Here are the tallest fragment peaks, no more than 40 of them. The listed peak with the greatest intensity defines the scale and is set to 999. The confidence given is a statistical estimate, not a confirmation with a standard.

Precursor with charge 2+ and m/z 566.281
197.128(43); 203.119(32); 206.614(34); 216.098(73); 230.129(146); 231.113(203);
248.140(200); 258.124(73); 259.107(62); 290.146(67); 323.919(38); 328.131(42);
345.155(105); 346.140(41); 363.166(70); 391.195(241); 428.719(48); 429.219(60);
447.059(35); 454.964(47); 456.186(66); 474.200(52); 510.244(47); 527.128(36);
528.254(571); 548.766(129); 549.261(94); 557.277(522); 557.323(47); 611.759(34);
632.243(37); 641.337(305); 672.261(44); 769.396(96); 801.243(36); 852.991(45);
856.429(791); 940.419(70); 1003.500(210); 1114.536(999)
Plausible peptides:
1. QFSQLHTDR, probability 0.99
PTMs: none
Theoretical neutral mass: 1130.5469 Da
Bond coverage: 7 of 8
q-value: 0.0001
Source protein: Nucleolar GTP-binding protein 2 (NOG2, P53742)
Residues: 305-313
Order not shown by the fragments: D8-R9
Ion assignments:
197.128(43) (unknown); 203.119(32) (unknown); 206.614(34) (unknown); 216.098(73) (internal SQ); 230.129(146) (unknown); 231.113(203) (unknown);
248.140(200) (a2); 258.124(73) (b2-H2O); 259.107(62) (b2-NH3); 290.146(67) (y2); 323.919(38) (unknown); 328.131(42) (unknown);
345.155(105) (b3-H2O); 346.140(41) (b3-NH3); 363.166(70) (b3); 391.195(241) (y3); 428.719(48) (y7²⁺); 429.219(60) (unknown);
447.059(35) (unknown); 454.964(47) (unknown); 456.186(66) (unknown); 474.200(52) (b4-NH3); 510.244(47) (y4-H2O); 527.128(36) (unknown);
528.254(571) (y4); 548.766(129) (unknown); 549.261(94) (unknown); 557.277(522) (parent-H2O²⁺); 557.323(47) (unknown); 611.759(34) (unknown);
632.243(37) (unknown); 641.337(305) (y5); 672.261(44) (unknown); 769.396(96) (y6); 801.243(36) (unknown); 852.991(45) (unknown);
856.429(791) (y7); 940.419(70) (b8-NH3); 1003.500(210) (y8); 1114.536(999) (unknown)

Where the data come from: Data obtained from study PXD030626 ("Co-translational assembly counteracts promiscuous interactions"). Sample organism: Saccharomyces cerevisiae. Sample details: material: affinity pull-down eluate. Digestion: trypsin. Source instrument: Orbitrap Fusion Lumos. Fragment m/z values are singly charged equivalents where a charge could be assigned, and as recorded otherwise.